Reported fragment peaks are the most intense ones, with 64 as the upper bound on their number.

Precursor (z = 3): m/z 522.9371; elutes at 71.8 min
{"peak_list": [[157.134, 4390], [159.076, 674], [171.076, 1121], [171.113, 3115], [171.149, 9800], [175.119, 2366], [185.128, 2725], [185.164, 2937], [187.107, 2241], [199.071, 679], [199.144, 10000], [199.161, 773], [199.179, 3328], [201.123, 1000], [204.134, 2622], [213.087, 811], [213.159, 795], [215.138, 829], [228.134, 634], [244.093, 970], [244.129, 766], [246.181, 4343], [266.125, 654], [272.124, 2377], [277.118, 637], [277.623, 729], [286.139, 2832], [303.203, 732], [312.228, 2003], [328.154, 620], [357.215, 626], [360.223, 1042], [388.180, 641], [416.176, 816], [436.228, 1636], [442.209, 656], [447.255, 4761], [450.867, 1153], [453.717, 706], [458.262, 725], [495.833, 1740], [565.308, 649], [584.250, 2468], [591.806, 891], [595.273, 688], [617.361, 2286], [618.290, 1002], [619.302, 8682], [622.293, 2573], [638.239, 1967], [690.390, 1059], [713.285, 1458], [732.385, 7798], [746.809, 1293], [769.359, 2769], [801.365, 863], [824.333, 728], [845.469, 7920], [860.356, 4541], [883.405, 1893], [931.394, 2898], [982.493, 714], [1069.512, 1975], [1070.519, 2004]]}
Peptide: LGDVISVHQC[Carbamidomethyl]PDVK
Estimated confidence: good, 90%
Mods: carbamidomethylation on C10
Molecular formula: C67H111N19O22S
Calculated mass: 1565.7872 Da
Precursor error: +1.5 ppm
Share of listed intensity explained: 14%
Cleavages seen: 8 of 13
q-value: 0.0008
Measured neutral mass: 1565.789 Da
Peak annotations: 171.113 is b(2), 246.181 is y(2), 286.139 is b(3), 442.209 is y(7) 2+, 458.262 is y(4), 591.806 is y(10) 2+, 618.290 is y(5), 883.405 is y(7), 1069.512 is y(9), 1070.519 is y(9) M+1

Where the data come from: Enzyme: trypsin. Spectrometer: Orbitrap Fusion.